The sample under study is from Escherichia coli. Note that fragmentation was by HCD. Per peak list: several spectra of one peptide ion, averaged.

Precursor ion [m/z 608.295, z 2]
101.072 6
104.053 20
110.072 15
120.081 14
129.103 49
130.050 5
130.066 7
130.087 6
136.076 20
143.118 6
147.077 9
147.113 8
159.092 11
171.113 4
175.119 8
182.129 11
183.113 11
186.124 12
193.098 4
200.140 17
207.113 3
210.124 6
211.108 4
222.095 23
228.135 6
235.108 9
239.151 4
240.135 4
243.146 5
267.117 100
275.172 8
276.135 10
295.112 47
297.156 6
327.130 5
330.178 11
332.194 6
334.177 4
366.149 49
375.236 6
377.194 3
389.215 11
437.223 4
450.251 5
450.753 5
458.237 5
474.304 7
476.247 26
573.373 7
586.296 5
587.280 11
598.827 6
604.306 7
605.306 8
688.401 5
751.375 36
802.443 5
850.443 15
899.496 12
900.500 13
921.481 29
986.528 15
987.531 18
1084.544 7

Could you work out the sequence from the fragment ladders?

The precursor has m/z 608.295 and charge 2+, which gives a neutral mass of 1214.575 Da.

For the y series, read from the C-terminus and start from water plus a proton (19.018):
y1 147.077: +128.059 = Q
y2 275.172: +128.095 = K
y3 332.194: +57.022 = G
y4 389.215: +57.021 = G
y5 476.247: +87.032 = S
y6 604.306: +128.059 = Q
y7 751.375: +147.069 = F
y8 850.443: +99.068 = V
y9 921.481: +71.038 = A
y10 1084.544: +163.063 = Y
The last y ion falls 131.04 short of MH+, which corresponds to M

b ions in order from the N-terminus, measured from a proton (1.007):
b2 295.112: +294.105 = possibly F + M(+15.99), or M + Y (order not shown)
b3 366.149: +71.037 = A

Spectrum assigned to MYAVFQSGGKQ (calc. 1214.575 Da).

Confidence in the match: 0.99
Marked peaks:
  147.08 y1
  275.17 y2
  332.19 y3
  389.22 y4
  476.25 y5
  604.31 y6
  751.38 y7
  850.44 y8
  921.48 y9
  1084.54 y10
  295.11 b2
  366.15 b3
  130.05 y1-NH3
  458.24 y5-H2O
  586.30 y6-H2O
  587.28 y6-NH3
  267.12 a2
  143.12 int. AV-CO
  171.11 int. AV
  186.12 int. GK
  207.11 int. YA-CO
  235.11 int. YA
  243.15 int. GGK
  276.14 int. FQ
  330.18 int. SGGK
  334.18 int. YAV
  101.07 immonium Q
  104.05 immonium M
  120.08 immonium F
  136.08 immonium Y